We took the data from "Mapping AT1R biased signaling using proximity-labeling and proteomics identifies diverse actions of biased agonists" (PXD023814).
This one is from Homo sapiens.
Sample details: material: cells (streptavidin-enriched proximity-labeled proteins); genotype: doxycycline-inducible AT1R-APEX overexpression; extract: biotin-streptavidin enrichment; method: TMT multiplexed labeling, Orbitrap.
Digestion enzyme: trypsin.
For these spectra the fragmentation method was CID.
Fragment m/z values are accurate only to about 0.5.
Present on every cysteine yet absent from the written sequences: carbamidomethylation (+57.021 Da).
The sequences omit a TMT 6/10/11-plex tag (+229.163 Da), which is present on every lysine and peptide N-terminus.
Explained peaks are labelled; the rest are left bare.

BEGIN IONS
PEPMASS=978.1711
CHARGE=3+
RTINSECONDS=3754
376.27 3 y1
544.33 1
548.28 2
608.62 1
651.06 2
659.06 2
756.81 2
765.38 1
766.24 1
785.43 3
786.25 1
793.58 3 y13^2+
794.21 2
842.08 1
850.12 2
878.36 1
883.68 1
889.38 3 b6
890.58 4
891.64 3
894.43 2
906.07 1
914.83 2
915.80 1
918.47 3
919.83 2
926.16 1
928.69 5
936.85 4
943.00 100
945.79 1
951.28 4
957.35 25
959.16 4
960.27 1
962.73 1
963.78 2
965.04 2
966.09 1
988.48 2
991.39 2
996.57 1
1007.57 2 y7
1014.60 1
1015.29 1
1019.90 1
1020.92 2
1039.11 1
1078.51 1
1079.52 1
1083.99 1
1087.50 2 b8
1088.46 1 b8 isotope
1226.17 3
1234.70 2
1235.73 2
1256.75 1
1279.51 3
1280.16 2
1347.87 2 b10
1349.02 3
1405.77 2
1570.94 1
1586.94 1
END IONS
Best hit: CLAAEDVVFIGPDTHAIQAM[+15.9949]GDK
Conf.: probable, 90%
Alternative assignments: -
Molecular formula: C122[13C]8H208N30[15N]2O40S2; Theoretical neutral mass: 2931.4876 Da; Precursor error: +1.3 ppm; Bonds covered: 5 of 22; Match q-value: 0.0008; Protein's organism: Homo sapiens; Neutral mass: 2931.491 Da; Residues the ladder does not order: C1-D6, F9-I10, G11-A16, I17-D22